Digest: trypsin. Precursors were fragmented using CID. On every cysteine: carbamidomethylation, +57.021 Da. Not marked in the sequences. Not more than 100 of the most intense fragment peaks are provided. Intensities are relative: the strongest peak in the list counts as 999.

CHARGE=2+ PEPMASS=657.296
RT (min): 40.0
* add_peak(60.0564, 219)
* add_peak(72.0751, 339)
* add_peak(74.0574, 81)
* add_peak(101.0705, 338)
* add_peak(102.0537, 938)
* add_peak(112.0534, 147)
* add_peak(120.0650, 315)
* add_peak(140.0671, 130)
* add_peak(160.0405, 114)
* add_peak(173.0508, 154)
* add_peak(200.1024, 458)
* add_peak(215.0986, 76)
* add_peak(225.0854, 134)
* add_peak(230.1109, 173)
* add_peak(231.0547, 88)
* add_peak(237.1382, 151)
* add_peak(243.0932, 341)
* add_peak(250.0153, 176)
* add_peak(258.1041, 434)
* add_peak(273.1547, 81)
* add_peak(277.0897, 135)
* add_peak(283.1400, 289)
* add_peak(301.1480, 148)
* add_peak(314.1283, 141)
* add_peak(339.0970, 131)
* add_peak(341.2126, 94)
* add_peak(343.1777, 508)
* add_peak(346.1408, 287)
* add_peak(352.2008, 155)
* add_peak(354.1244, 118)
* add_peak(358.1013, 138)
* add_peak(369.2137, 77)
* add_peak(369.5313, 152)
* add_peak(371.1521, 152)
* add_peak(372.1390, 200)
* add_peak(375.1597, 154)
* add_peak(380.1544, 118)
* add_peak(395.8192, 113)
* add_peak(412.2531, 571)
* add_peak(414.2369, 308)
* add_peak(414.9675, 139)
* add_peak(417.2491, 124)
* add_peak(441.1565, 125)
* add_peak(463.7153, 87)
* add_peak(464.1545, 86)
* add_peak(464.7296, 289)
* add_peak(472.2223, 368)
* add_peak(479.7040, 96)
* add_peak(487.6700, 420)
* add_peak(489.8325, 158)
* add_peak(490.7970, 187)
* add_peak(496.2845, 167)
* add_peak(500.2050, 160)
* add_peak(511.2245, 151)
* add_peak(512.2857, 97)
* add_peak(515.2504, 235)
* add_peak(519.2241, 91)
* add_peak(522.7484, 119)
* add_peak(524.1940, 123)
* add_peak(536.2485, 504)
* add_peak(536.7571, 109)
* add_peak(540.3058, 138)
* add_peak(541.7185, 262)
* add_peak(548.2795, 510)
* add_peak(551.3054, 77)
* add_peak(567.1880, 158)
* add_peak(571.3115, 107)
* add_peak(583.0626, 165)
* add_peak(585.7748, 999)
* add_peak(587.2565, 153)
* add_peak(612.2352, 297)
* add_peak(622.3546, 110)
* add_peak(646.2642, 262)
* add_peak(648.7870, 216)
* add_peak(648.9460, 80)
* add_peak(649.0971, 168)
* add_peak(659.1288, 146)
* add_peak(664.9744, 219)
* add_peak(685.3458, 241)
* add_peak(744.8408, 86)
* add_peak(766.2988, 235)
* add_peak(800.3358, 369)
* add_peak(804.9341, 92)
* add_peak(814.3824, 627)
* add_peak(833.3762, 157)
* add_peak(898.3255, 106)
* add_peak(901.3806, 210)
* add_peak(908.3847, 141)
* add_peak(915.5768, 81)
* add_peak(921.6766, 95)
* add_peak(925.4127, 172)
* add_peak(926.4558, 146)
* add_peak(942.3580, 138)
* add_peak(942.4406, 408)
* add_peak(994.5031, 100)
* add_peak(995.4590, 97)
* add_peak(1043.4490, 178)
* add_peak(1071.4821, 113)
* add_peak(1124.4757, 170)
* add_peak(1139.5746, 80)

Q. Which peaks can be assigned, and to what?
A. y3 +LER at 417.2491 | y4 +M at 548.2795 | y5 +H at 685.3458 | y5++ at 343.1777 | y6 +E at 814.3824 | y7 +Q at 942.4406 | y8 +E at 1071.4821 | y8++ at 536.2485 | y9++ +V at 585.7748 | b2 +[+27.9949]-DV at 243.0932 | b3 +E at 372.1390 | b4 +Q at 500.2050 | b6 +EH at 766.2988 | y7-NH3 at 925.4127 | b2-H2O at 225.0854 | b3-H2O at 354.1244 | a2 at 215.0986 | p-NH3++ at 648.7870 | Imm-Q at 101.0705 | Imm-E at 102.0537

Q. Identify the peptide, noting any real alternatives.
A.
1. [+27.9949]-DVEQEHMLER, probability 85%

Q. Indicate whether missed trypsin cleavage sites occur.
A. None.

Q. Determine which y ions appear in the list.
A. y3, y4, y5, y6, y7, y8 and y9.

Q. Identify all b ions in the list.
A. b2, b3, b4 and b6.

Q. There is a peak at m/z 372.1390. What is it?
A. At m/z 372.1390 the ion is b3, which denotes the first 3 residues (DVE), charge 1+.